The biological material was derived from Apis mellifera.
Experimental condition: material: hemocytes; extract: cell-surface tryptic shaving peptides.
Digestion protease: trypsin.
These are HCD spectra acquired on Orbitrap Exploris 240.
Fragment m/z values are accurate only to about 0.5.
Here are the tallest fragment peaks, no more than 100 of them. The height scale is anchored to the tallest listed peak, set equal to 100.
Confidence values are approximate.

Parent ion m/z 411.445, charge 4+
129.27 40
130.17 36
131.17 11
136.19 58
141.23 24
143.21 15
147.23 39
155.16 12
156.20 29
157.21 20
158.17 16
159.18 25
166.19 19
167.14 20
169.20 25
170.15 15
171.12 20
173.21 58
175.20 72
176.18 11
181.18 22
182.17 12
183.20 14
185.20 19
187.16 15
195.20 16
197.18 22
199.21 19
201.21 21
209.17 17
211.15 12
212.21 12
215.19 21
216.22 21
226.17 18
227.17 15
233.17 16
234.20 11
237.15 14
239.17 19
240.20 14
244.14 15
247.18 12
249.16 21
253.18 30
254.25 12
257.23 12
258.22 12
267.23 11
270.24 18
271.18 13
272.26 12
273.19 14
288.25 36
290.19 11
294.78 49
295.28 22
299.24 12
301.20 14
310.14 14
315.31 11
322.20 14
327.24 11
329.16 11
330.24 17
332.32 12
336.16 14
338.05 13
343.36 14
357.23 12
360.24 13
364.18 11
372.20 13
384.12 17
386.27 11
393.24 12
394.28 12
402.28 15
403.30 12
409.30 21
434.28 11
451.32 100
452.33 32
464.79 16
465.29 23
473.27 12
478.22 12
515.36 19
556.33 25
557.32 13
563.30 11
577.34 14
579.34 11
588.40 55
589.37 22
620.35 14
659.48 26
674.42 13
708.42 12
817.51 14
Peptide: NETHDTQGTAHYLR
Confidence in the match: almost certain
Other contenders: nothing close
Modifications: none; Theoretical neutral mass: 1641.7495 Da; Intensity explained: 28%; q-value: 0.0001; Residues the ladder does not order: N1-E2, T3-T6, G8-T9
Annotated peaks: Imm-Y 136.19 | y1 175.20 | b2-H2O or y3++ 226.17 | b2 244.14 | y2-H2O 270.24 | y2 288.25 | y4++ 294.78 | y7++ 409.30 | y3 451.32 | y3 13C 452.33 | y8++ 473.27 | y4 588.40 | y4 13C 589.37 | y5 659.48 | y7 817.51